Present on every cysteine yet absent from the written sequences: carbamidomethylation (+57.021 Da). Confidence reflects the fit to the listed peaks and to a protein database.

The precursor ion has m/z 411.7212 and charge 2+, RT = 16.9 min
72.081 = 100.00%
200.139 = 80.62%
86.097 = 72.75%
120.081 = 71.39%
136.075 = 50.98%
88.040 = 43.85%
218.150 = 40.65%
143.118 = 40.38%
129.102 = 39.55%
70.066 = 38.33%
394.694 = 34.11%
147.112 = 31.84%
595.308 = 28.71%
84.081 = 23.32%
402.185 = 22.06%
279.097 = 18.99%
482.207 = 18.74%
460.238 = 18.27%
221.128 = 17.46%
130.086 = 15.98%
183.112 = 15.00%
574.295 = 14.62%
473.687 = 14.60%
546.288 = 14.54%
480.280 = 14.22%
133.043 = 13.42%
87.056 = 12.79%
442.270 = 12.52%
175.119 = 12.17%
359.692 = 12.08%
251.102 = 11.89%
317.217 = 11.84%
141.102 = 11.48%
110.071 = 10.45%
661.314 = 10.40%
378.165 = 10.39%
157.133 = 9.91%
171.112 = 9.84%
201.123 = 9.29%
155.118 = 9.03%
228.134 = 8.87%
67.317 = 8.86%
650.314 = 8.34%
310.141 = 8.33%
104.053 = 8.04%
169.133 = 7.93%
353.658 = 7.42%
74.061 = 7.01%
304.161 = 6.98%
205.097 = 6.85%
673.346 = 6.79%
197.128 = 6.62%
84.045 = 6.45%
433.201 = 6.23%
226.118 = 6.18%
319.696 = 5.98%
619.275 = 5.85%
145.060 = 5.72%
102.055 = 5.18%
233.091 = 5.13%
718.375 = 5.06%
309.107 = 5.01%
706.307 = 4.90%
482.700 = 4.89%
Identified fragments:
147.112	y1
218.150	y2
317.217	y3
480.280	y4
595.308	y5
228.134	b2
129.102	y1-18
130.086	y1-17
201.123	y2-17
87.056	a1
200.139	a2
378.165	DYV internal
72.081	imm. V
84.081	imm. K-17
86.097	imm. L/I
88.040	imm. D
136.075	imm. Y
Putative IDs:
  NIDYVAK - 0.95
Modifications: none; Molecular formula: C37H59N9O12; Calculated mass: 821.4283 Da; Precursor mass error: -0.6 ppm; Explained intensity: 49%; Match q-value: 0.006; Taxon: Nezara viridula; Neutral mass: 821.428 Da; Residues the ladder does not order: N1-I2

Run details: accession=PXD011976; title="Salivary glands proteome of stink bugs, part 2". Organism of origin: Nezara viridula. Digested with trypsin. The measurements were made on Q Exactive Plus.